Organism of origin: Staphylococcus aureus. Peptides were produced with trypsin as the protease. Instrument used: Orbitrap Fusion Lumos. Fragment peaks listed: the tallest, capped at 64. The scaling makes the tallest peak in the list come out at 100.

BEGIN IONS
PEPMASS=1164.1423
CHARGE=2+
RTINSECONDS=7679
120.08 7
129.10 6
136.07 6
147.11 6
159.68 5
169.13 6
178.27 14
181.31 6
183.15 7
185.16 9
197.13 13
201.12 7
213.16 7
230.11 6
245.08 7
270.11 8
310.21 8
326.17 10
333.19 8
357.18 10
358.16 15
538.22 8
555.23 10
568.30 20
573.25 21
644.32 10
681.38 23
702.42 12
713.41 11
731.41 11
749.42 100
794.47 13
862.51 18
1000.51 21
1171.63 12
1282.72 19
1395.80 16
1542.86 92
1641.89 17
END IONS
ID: LSQDEIVPVEIELLPSGTLFK, probability 0.90
Modifications: none
Elemental formula: C107H175N23O34
Calculated mass: 2326.2672 Da
Cleavages seen: 6 of 20
Precursor neutral mass: 2326.270 Da
What each peak is:
- 147.11: y1+ +K
- 749.42: y7+
- 862.51: y8+ +L
- 1542.86: y14+
- 201.12: b2+ +LS
- 573.25: b5+ +QDE
- 129.10: y1-H2O+
- 731.41: y7-H2O+
- 555.23: b5-H2O+
- 169.13: internal VP-CO
- 185.16: internal IV-CO
- 197.13: internal VP
- 213.16: internal IV
- 245.08: internal DE
- 326.17: internal PVE
- 568.30: internal PVEIE
- 681.38: internal PVEIEL
- 120.08: imm(F)